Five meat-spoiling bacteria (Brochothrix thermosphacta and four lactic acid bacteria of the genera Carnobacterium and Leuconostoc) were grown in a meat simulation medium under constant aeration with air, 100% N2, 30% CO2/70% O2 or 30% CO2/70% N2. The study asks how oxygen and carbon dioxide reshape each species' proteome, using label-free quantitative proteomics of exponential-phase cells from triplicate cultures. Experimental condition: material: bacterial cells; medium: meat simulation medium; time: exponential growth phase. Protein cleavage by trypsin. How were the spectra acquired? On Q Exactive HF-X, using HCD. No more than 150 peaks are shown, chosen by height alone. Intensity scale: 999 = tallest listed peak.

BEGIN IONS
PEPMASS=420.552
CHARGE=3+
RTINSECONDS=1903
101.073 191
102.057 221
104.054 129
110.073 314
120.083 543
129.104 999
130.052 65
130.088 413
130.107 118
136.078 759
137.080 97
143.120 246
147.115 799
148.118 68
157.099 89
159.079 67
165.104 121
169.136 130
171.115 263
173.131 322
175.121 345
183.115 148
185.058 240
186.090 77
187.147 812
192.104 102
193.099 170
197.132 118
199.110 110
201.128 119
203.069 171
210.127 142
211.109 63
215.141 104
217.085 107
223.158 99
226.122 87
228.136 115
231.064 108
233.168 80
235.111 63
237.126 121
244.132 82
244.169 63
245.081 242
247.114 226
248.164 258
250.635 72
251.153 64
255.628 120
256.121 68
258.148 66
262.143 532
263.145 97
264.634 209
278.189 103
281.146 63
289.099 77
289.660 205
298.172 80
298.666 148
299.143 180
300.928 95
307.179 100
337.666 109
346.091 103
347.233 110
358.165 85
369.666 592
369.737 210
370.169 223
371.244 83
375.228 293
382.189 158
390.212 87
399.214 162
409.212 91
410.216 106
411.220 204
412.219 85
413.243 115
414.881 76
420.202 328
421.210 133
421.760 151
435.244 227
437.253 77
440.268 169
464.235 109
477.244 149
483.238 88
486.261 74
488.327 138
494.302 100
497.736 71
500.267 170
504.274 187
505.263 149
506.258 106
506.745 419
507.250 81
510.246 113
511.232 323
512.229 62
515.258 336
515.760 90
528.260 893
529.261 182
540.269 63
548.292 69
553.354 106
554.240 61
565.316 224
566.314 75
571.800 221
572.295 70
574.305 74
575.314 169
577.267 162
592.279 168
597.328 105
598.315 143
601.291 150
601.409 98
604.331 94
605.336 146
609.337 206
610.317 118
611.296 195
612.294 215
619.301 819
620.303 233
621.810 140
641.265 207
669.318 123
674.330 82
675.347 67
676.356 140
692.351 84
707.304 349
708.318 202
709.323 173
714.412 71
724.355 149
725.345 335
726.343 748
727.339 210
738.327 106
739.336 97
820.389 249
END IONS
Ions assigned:
y1: 147.115
y2: 262.143
y3: 375.228
y4: 504.274
y5: 619.301
b3: 399.214
b4: 528.260
b4^2: 264.634
y1-H2O: 129.104
y1-NH3: 130.088
y2-H2O: 244.132
y4-H2O: 486.261
y5-H2O: 601.291
b3-NH3: 382.189
b4-H2O: 510.246
b4-NH3: 511.232
b4-H2O^2: 255.628
b4-NH3^2: 256.121
a1: 101.073
a4: 500.267
EID internal: 358.165
imm. E: 102.057
y1-H2O isotope: 130.107
y1 isotope: 148.118
y2 isotope: 263.145
b4 isotope: 529.261
y5 isotope: 620.303
Putative IDs:
1) QRNEIDELDK | near certain, 99%
Modifications: none
Theoretical neutral mass: 1258.6153 Da
Explained intensity: 28%
Observed mass: 1258.634 Da
Stretches of unproven order: Q1-N3